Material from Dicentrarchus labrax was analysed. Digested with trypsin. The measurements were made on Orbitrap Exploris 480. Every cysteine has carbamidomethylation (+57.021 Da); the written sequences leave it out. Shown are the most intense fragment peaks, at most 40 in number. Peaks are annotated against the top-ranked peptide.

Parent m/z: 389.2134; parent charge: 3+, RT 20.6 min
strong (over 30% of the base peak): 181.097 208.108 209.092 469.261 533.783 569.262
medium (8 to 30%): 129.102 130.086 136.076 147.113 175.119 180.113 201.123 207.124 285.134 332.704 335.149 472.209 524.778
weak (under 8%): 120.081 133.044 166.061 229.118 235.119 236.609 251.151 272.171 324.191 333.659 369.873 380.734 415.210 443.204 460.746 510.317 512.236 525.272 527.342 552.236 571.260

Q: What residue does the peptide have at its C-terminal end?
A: Arginine [R].

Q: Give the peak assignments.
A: 175.119 (y1 +R); 272.171 (y2 +P); 527.342 (y4 +VR); 332.704 (y5^2 +H); 469.261 (y7^2 +CL); 533.783 (y8^2 +E); 229.118 (b2 +VE); 510.317 (y4-NH3); 324.191 (y5-NH3^2); 380.734 (y6-NH3^2); 460.746 (y7-NH3^2); 524.778 (y8-H2O^2); 525.272 (y8-NH3^2); 201.123 (a2); 133.044 (Imm-C(cam))

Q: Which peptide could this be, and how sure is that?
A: VECLHVRPR (99%)